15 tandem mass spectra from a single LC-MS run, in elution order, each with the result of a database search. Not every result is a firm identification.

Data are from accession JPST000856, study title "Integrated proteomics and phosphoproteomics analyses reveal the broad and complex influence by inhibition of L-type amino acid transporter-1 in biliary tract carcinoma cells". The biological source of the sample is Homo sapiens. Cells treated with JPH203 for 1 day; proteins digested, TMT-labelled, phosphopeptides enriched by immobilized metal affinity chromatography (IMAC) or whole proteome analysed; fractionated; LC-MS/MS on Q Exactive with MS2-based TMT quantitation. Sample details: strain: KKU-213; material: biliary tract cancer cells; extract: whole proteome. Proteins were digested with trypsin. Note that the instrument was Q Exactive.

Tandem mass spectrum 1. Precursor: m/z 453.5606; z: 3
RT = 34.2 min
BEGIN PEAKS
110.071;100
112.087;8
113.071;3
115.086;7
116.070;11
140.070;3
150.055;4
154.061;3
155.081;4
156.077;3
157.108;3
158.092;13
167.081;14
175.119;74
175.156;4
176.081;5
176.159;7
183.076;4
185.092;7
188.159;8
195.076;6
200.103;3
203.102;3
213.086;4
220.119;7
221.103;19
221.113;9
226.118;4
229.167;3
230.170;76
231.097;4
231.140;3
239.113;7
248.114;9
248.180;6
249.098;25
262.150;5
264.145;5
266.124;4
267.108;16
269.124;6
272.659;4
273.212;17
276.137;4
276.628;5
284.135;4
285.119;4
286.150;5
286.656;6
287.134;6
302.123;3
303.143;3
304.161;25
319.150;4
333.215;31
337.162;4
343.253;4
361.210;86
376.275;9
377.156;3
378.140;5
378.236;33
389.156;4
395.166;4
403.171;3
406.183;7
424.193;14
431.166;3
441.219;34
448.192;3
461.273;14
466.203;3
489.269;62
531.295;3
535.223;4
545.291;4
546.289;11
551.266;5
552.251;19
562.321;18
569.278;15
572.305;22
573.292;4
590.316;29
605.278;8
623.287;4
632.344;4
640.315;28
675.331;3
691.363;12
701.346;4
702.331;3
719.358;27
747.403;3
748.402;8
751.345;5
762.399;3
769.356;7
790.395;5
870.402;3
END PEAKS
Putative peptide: [TMT6plex]-MQTEAQHER
Reliability: 99%
Other possibilities: -
Fragment assignments:
175.119  y1
304.161  y2
441.219  y3
221.113  y3++
569.278  y4
640.315  y5
769.356  y6
870.402  y7
361.210  b1
489.269  b2
590.316  b3
719.358  b4
790.395  b5
157.108  y1-H2O
158.092  y1-NH3
286.150  y2-H2O
287.134  y2-NH3
424.193  y3-NH3
551.266  y4-H2O
552.251  y4-NH3
276.137  y4-H2O++
276.628  y4-NH3++
623.287  y5-NH3
751.345  y6-H2O
572.305  b3-H2O
573.292  b3-NH3
701.346  b4-H2O
702.331  b4-NH3
333.215  a1
461.273  a2
562.321  a3
691.363  a4
762.399  a5
200.103  internal-AQ
203.102  internal-TE-CO
213.086  internal-TE-H2O
231.097  internal-TE
239.113  internal-HE-CO
249.098  internal-HE-H2O
266.124  internal-QH
267.108  internal-HE
337.162  internal-AQH
377.156  internal-QHE-H2O
395.166  internal-QHE
466.203  internal-EAQH
110.071  immonium H
112.087  immonium R-NH3
230.170  cleaved tag

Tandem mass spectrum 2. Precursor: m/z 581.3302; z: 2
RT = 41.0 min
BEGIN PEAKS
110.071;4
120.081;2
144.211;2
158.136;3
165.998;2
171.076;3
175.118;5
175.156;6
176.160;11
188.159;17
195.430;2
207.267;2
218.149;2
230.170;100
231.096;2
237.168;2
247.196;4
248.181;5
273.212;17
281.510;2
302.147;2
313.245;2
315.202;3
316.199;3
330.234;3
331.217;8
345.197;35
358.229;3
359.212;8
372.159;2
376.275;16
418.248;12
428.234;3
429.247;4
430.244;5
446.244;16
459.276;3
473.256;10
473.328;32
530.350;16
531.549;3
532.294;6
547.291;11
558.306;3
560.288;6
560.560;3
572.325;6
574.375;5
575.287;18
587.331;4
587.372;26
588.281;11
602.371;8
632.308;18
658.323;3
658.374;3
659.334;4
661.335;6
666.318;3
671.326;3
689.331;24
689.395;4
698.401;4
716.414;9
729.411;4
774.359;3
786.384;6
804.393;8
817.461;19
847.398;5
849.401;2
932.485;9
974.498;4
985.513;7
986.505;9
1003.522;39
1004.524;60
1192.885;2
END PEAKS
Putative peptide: [TMT6plex]-DSAEGPK[TMT6plex]
Reliability: 80%
Other possibilities: -
Fragment assignments:
376.275  y1
473.328  y2
530.350  y3
817.461  y6
345.197  b1
632.308  b4
689.331  b5
786.384  b6
661.335  a5
572.325  prec-H2O++
230.170  cleaved tag

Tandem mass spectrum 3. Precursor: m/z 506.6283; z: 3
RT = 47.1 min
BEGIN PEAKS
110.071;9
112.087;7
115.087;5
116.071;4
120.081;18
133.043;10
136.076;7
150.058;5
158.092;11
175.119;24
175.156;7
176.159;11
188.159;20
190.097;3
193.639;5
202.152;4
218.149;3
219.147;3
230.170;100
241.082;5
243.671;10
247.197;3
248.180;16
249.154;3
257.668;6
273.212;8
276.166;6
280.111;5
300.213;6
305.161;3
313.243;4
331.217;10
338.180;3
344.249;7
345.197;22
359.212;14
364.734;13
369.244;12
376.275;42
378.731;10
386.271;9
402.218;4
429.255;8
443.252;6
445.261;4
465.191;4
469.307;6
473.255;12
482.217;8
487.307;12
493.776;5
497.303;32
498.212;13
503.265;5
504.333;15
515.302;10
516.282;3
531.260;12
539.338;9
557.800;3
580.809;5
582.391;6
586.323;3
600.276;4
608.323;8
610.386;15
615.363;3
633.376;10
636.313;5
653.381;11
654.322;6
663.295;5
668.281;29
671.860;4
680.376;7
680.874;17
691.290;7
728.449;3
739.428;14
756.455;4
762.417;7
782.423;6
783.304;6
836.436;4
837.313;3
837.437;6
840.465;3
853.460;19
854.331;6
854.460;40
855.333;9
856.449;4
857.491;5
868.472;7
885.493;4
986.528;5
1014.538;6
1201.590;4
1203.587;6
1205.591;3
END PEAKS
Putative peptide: [TMT6plex]-RQLEEEQK[TMT6plex]
Reliability: 98%
Other possibilities: -
Fragment assignments:
376.275  y1
504.333  y2
633.376  y3
762.417  y4
386.271  b1
193.639  b1++
257.668  b2++
756.455  b4
378.731  b4++
885.493  b5
443.252  b5++
1014.538  b6
487.307  y2-NH3
615.363  y3-H2O
986.528  y6-H2O
557.800  y7-H2O++
497.303  b2-NH3
249.154  b2-NH3++
610.386  b3-NH3
739.428  b4-NH3
868.472  b5-NH3
112.087  immonium R-NH3
230.170  cleaved tag

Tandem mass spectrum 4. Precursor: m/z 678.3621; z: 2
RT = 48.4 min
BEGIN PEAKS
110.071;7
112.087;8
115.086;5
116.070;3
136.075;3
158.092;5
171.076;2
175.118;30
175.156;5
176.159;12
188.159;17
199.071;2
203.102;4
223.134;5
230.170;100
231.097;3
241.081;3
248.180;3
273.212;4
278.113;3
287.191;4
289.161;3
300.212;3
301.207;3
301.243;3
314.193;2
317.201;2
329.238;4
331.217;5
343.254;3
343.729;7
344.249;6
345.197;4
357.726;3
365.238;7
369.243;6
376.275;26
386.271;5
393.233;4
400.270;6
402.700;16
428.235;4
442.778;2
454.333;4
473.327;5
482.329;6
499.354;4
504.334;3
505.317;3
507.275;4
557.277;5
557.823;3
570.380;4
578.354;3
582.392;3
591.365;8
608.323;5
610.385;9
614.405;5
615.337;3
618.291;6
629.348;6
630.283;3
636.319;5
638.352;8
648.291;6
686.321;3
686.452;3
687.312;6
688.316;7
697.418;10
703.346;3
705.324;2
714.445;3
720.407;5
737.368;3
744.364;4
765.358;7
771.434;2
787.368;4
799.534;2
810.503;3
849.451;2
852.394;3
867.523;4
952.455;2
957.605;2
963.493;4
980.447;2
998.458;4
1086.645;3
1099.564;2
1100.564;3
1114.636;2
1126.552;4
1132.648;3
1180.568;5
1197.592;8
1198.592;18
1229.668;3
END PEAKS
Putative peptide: [TMT6plex]-YNEESQK[TMT6plex]
Reliability: 90%
Other possibilities: -
Fragment assignments:
376.275  y1
504.334  y2
591.365  y3
720.407  y4
849.451  y5
963.493  y6
393.233  b1
507.275  b2
636.319  b3
765.358  b4
852.394  b5
980.447  b6
365.238  a1
608.323  a3
737.368  a4
952.455  a6
136.075  immonium Y
230.170  cleaved tag

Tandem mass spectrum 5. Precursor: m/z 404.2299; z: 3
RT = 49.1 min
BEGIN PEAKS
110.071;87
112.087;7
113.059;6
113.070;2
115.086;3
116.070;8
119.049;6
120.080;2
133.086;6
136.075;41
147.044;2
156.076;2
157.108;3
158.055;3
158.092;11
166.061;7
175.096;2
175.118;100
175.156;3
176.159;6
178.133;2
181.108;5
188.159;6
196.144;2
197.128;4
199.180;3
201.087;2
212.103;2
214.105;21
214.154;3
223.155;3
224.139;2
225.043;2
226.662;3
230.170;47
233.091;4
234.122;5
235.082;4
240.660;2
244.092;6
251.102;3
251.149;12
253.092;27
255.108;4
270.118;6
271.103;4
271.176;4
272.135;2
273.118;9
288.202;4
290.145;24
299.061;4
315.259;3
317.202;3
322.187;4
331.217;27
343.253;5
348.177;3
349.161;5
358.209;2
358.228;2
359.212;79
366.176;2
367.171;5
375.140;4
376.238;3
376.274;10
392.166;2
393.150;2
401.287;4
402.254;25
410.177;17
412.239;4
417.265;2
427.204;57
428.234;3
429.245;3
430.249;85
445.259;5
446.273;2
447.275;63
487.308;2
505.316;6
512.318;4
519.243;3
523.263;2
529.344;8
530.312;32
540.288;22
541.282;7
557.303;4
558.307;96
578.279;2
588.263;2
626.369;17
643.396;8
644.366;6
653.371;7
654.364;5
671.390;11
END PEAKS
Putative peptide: [TMT6plex]-EAQLIHDR
Reliability: 99%
Other possibilities: -
Fragment assignments:
175.118  y1
290.145  y2
427.204  y3
214.105  y3++
540.288  y4
653.371  y5
359.212  b1
430.249  b2
558.307  b3
671.390  b4
157.108  y1-H2O
158.092  y1-NH3
272.135  y2-H2O
273.118  y2-NH3
410.177  y3-NH3
523.263  y4-NH3
412.239  b2-H2O
541.282  b3-NH3
654.364  b4-NH3
331.217  a1
402.254  a2
530.312  a3
643.396  a4
223.155  internal-IH-CO
251.149  internal-IH
253.092  internal-HD
366.176  internal-IHD
110.071  immonium H
112.087  immonium R-NH3
230.170  cleaved tag

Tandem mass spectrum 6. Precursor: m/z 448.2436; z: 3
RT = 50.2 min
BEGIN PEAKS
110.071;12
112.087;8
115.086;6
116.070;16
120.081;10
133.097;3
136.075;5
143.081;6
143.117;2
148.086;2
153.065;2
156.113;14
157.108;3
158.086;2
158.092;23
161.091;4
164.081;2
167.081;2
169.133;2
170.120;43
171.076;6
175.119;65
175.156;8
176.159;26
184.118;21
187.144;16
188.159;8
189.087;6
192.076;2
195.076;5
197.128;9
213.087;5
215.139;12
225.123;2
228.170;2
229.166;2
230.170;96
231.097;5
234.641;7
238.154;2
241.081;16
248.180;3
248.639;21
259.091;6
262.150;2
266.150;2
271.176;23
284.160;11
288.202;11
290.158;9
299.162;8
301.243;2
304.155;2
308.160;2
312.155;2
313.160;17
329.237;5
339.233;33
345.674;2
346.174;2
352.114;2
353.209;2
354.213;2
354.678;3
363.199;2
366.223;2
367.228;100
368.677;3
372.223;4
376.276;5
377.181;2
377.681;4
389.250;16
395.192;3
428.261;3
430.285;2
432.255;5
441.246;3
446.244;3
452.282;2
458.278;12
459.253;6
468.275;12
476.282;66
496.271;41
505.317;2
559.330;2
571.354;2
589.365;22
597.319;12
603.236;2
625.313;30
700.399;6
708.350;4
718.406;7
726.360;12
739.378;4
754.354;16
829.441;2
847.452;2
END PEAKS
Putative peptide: [TMT6plex]-HELTHPSHR
Reliability: 35%
Other possibilities: -
Fragment assignments:
175.119  y1
367.228  b1
184.118  b1++
496.271  b2
248.639  b2++
157.108  y1-H2O
158.092  y1-NH3
308.160  y5-H2O++
339.233  a1
468.275  a2
110.071  immonium H
112.087  immonium R-NH3
230.170  cleaved tag

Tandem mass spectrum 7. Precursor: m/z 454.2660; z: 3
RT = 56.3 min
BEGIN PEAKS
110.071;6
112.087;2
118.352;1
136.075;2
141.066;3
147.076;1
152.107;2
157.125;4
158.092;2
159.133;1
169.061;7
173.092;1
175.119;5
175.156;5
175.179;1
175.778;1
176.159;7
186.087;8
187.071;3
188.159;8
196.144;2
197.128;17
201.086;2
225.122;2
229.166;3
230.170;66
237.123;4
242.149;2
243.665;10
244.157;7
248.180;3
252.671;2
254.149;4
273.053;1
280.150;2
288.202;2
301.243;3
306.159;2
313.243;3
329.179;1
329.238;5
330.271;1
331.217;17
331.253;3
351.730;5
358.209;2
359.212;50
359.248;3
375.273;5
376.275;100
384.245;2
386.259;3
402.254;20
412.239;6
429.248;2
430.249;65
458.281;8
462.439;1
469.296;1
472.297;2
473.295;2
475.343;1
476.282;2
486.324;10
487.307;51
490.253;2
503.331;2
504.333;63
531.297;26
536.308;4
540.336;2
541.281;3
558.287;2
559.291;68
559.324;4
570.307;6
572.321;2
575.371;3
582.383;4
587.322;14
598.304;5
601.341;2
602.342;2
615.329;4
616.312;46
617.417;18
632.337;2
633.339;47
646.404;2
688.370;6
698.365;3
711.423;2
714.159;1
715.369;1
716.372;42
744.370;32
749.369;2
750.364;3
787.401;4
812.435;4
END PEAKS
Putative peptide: [TMT6plex]-EAEGQLQK[TMT6plex]
Reliability: 99%
Other possibilities: -
Fragment assignments:
376.275  y1
504.333  y2
252.671  y2++
617.417  y3
359.212  b1
430.249  b2
559.291  b3
616.312  b4
744.370  b5
359.248  y1-NH3
486.324  y2-H2O
487.307  y2-NH3
244.157  y2-NH3++
412.239  b2-H2O
541.281  b3-H2O
598.304  b4-H2O
331.217  a1
402.254  a2
531.297  a3
716.372  a5
158.092  internal-GQ-CO
169.061  internal-EG-H2O
173.092  internal-AE-CO
186.087  internal-GQ
187.071  internal-EG
201.086  internal-AE
242.149  internal-QL
230.170  cleaved tag
Apparently also in the isolation window: [TMT6plex]-VEEEAAQK[TMT6plex], 3+, precursor 454.59. Ions: b2 458.281, y3 575.371, b3 587.322, y4 646.404, b5 787.401

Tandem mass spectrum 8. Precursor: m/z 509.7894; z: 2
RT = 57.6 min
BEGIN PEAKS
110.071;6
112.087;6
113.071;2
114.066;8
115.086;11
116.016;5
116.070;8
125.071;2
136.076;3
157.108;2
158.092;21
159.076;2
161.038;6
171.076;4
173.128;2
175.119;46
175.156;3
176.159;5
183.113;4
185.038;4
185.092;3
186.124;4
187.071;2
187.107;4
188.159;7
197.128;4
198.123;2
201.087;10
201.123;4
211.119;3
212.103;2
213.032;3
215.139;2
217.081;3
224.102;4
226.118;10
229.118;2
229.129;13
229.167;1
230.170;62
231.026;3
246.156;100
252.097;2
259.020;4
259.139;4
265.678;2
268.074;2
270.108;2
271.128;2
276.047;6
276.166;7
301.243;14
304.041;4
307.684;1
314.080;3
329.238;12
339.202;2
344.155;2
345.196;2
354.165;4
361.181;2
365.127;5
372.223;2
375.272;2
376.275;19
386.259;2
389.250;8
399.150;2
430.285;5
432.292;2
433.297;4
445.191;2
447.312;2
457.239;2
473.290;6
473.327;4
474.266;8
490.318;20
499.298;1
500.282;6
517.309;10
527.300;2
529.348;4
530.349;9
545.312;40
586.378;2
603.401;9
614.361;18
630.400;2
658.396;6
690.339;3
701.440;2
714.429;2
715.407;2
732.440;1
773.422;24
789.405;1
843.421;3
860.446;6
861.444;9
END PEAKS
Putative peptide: [TMT6plex]-VTDLDAR
Reliability: 99%
Other possibilities: -
Fragment assignments:
175.119  y1
246.156  y2
361.181  y3
474.266  y4
690.339  y6
329.238  b1
430.285  b2
545.312  b3
658.396  b4
773.422  b5
157.108  y1-H2O
158.092  y1-NH3
229.129  y2-NH3
344.155  y3-NH3
457.239  y4-NH3
527.300  b3-H2O
301.243  a1
630.400  a4
159.076  internal-DA-CO
187.071  internal-DA
201.123  internal-DL-CO
217.081  internal-TD
229.118  internal-DL
445.191  internal-TDLD
112.087  immonium R-NH3
230.170  cleaved tag

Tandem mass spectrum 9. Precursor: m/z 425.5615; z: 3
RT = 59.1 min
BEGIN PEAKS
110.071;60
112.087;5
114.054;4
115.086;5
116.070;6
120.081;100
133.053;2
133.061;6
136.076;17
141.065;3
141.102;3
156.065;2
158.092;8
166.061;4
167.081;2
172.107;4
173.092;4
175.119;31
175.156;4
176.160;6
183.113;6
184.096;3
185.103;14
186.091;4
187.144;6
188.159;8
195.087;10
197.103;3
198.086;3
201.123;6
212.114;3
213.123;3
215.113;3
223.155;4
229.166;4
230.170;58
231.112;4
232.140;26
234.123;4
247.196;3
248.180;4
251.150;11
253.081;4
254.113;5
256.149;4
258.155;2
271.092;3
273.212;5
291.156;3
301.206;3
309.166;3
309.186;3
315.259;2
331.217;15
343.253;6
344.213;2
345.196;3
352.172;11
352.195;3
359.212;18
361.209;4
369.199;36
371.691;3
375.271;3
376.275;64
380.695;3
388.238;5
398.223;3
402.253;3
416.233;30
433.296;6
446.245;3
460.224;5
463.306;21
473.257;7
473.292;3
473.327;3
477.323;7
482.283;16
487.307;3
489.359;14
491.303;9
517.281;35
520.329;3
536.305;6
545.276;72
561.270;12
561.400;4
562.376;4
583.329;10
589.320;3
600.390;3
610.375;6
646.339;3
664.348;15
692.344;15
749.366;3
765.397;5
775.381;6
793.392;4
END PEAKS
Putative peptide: [TMT6plex]-EGEFTLHGR
Reliability: 99%
Other possibilities: -
Fragment assignments:
175.119  y1
232.140  y2
369.199  y3
185.103  y3++
482.283  y4
583.329  y5
359.212  b1
416.233  b2
545.276  b3
692.344  b4
793.392  b5
158.092  y1-NH3
215.113  y2-NH3
352.172  y3-NH3
398.223  b2-H2O
775.381  b5-H2O
331.217  a1
388.238  a2
517.281  a3
664.348  a4
765.397  a5
195.087  internal-HG
223.155  internal-LH-CO
251.150  internal-LH
352.195  internal-TLH
110.071  immonium H
112.087  immonium R-NH3
120.081  immonium F
230.170  cleaved tag

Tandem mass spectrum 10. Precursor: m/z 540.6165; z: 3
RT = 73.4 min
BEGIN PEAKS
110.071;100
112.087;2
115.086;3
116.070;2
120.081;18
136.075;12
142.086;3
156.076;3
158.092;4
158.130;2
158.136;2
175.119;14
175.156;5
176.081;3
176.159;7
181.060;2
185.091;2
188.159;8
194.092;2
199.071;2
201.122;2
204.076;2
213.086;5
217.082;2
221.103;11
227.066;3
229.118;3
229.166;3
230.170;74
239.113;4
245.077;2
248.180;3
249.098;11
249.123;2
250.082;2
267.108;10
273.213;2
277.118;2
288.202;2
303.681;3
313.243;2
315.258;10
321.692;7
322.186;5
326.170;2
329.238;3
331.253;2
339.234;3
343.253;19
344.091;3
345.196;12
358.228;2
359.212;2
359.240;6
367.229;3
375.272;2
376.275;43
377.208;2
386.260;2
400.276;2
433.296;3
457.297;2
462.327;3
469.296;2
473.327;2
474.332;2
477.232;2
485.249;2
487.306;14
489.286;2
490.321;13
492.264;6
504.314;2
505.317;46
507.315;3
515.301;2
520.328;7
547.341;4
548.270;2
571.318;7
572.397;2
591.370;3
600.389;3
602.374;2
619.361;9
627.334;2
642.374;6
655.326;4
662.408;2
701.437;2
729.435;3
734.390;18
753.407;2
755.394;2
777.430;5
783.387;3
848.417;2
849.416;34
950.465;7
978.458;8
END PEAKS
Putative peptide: [TMT6plex]-LFEDDEHEK[TMT6plex]
Reliability: 99%
Other possibilities: -
Fragment assignments:
376.275  y1
505.317  y2
642.374  y3
321.692  y3++
343.253  b1
490.321  b2
619.361  b3
734.390  b4
849.416  b5
978.458  b6
487.306  y2-H2O
753.407  y4-H2O
377.208  y4-H2O++
315.258  a1
462.327  a2
591.370  a3
950.465  a6
217.082  internal-ED-CO
227.066  internal-ED-H2O
239.113  internal-EH-CO
245.077  internal-ED
249.098  internal-EH-H2O
249.123  internal-FE-CO
267.108  internal-EH
277.118  internal-FE
110.071  immonium H
120.081  immonium F
230.170  cleaved tag

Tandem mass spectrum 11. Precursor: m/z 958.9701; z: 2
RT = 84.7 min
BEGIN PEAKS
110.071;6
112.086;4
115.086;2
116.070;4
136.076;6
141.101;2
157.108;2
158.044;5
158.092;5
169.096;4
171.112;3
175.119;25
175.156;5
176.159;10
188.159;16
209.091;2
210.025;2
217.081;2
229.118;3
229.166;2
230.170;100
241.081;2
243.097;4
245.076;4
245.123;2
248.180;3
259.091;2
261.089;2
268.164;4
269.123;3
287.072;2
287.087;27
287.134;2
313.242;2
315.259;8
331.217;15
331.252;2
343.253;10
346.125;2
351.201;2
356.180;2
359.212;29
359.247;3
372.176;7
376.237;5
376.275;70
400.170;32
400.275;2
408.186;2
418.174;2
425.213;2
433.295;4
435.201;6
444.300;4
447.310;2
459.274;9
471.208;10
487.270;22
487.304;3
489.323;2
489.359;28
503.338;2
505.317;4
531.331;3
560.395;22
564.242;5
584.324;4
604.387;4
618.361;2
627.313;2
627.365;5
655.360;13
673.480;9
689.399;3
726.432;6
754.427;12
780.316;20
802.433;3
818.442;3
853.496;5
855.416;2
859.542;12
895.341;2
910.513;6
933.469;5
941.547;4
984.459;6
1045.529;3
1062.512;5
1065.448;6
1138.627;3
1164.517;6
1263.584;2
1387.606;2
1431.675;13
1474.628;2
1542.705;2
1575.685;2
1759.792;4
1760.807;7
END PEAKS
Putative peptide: [TMT6plex]-LTSSAEDEVETTYSR
Reliability: 90%
Other possibilities: -
Fragment assignments:
175.119  y1
425.213  y3
627.313  y5
855.416  y7
984.459  y8
343.253  b1
444.300  b2
531.331  b3
618.361  b4
689.399  b5
818.442  b6
933.469  b7
1062.512  b8
157.108  y1-H2O
158.092  y1-NH3
245.123  y2-NH3
408.186  y3-NH3
315.259  a1
503.338  a3
112.086  immonium R-NH3
136.076  immonium Y
230.170  cleaved tag

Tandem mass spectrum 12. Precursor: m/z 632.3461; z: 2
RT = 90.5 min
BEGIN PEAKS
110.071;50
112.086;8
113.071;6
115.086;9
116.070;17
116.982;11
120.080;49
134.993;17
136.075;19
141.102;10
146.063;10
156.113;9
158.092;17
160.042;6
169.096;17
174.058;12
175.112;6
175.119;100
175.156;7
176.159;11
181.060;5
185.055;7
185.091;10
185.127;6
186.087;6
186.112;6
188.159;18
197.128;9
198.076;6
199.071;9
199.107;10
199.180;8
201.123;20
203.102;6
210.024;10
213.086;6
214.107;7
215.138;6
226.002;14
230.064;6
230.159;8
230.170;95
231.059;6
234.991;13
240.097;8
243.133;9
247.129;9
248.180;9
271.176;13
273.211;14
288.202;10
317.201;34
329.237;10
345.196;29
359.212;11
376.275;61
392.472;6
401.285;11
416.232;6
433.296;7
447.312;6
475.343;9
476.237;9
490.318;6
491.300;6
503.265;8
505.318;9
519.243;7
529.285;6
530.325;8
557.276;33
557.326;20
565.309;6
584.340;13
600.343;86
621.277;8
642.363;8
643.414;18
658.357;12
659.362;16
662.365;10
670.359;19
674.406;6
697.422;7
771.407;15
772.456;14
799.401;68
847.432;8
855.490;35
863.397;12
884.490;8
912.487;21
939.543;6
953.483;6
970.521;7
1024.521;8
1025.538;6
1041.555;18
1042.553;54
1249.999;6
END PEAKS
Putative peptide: [TMT6plex]-DM[Oxidation]ELELLR
Reliability: 99%
Other possibilities: -
Fragment assignments:
175.119  y1
288.202  y2
401.285  y3
530.325  y4
643.414  y5
772.456  y6
345.196  b1
621.277  b3
863.397  b5
158.092  y1-NH3
271.176  y2-NH3
855.490  y7-CH4SO
557.276  b3-CH4SO
670.359  b4-CH4SO
799.401  b5-CH4SO
912.487  b6-CH4SO
317.201  a1
600.343  prec-CH4SO++
112.086  immonium R-NH3
230.170  cleaved tag

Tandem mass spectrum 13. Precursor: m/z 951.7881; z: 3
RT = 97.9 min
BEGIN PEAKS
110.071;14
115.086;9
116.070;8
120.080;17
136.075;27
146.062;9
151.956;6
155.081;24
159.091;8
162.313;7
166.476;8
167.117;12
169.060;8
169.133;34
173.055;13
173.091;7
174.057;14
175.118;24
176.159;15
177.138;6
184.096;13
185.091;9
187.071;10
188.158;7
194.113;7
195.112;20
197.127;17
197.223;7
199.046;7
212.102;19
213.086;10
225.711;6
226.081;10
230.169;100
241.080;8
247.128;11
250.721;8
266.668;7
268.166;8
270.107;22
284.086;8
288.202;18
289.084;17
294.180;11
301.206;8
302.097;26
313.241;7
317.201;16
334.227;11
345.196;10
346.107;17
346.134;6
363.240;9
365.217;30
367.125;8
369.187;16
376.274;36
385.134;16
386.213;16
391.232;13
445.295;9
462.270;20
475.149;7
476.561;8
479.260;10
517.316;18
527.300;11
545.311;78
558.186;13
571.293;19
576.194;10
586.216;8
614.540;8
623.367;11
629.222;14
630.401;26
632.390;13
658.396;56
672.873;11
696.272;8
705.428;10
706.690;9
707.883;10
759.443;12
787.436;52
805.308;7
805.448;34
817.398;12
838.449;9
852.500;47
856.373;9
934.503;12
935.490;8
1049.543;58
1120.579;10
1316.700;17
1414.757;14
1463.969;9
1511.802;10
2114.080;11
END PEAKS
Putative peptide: [Acetyl]-MDGETAEEQGGPVPPPVAPGGPGLGGAPGGR
Reliability: 90%
Other possibilities: -
Fragment assignments:
175.118  y1
386.213  y4
571.293  y7
838.449  y10
1049.543  y13
1120.579  y14
1316.700  y16
174.057  b1
289.084  b2
346.107  b3
475.149  b4
576.194  b5
369.187  y4-NH3
558.186  b5-H2O
629.222  b6-H2O
146.062  a1

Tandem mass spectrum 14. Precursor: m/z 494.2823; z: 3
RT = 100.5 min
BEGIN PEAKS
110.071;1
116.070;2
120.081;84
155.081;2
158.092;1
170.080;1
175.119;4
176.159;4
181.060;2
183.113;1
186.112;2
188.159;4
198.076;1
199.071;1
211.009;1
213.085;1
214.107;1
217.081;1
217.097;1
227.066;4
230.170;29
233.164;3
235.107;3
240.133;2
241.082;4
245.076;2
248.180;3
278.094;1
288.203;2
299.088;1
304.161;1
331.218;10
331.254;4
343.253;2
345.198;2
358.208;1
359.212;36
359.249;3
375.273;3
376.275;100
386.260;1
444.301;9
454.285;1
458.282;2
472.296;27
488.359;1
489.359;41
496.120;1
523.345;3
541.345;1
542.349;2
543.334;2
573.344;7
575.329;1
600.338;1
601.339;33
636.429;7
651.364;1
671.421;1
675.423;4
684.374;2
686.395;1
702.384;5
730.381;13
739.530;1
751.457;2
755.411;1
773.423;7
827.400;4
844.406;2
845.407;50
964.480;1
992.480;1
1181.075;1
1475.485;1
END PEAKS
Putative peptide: [TMT6plex]-ELEEDFIK[TMT6plex]
Reliability: 99%
Other possibilities: -
Fragment assignments:
376.275  y1
489.359  y2
636.429  y3
751.457  y4
359.212  b1
472.296  b2
601.339  b3
730.381  b4
845.407  b5
992.480  b6
359.249  y1-NH3
454.285  b2-H2O
827.400  b5-H2O
331.218  a1
444.301  a2
573.344  a3
702.384  a4
964.480  a6
217.081  internal-ED-CO
227.066  internal-ED-H2O
245.076  internal-ED
120.081  immonium F
230.170  cleaved tag

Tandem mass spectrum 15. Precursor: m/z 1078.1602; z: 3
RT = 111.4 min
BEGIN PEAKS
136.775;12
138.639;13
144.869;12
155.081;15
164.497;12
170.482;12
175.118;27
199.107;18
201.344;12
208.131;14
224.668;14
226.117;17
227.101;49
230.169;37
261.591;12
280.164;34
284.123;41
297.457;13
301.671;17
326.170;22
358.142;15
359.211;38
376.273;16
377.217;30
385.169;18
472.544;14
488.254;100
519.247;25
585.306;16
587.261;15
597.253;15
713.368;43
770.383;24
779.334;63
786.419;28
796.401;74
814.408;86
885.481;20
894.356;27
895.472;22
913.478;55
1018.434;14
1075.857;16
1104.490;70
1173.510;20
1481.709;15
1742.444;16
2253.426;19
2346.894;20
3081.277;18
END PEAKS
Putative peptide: [TMT6plex]-EEPQTVPEMPGETPPLS[Phospho]PIDMESQER
Reliability: 90%
Other possibilities: -
Fragment assignments:
175.118  y1
519.247  y4
779.334  y6
894.356  y7
1104.490  y9
359.211  b1
488.254  b2
585.306  b3
713.368  b4
814.408  b5
913.478  b6
1173.510  y10-H3PO4
587.261  y10-H3PO4++
796.401  b5-H2O
895.472  b6-H2O
786.419  a5
885.481  a6
155.081  internal-PG
199.107  internal-TP
226.117  internal-PQ
227.101  internal-EP
284.123  internal-PGE
326.170  internal-VPE
358.142  internal-PEM
385.169  internal-PGET
230.169  cleaved tag